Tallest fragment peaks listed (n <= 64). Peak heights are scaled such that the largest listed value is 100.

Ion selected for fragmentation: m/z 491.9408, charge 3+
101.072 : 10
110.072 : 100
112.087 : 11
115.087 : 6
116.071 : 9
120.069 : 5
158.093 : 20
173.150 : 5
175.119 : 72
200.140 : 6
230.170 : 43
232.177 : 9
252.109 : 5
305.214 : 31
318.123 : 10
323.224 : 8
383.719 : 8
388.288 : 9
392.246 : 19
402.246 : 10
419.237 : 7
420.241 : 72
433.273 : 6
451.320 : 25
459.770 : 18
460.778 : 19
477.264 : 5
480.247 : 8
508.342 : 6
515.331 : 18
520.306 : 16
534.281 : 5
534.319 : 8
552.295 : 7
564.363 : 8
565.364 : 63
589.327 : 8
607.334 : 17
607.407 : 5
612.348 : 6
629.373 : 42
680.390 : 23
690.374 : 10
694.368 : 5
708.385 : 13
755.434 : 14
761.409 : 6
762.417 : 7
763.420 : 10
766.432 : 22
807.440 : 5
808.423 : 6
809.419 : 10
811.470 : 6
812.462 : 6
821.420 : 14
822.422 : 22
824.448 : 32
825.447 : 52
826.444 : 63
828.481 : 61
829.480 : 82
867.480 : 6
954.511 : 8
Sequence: [TMTpro]-SQSTHNIQVR
Confidence: very strong
Mods: a TMTpro tag on the N-terminus; Monoisotopic mass: 1472.8020 Da; Intensity explained: 38%; Bond coverage: 8 of 9; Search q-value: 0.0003; Residues the ladder does not order: Q8-V9
Marked peaks: {"y1 +R": 175.119, "y3 +QV": 402.246, "y4 +I": 515.331, "y5 +N": 629.373, "y6 +H": 766.432, "y6^2": 383.719, "y7 +T": 867.480, "y8 +S": 954.511, "b1 +[TMTpro]-S": 392.246, "b2 +Q": 520.306, "b3 +S": 607.334, "b4 +T": 708.385, "b6^2 +HN": 480.247, "y1-NH3": 158.093, "y5-NH3": 612.348, "b3-H2O": 589.327, "b4-H2O": 690.374, "a4": 680.390, "imm Q": 101.072, "imm H": 110.072, "imm R-NH3": 112.087, "tag ion": 305.214}

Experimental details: The sample was prepared from Arabidopsis thaliana. The peptides come from proteins digested with trypsin. Which instrument and fragmentation? Q Exactive HF and HCD.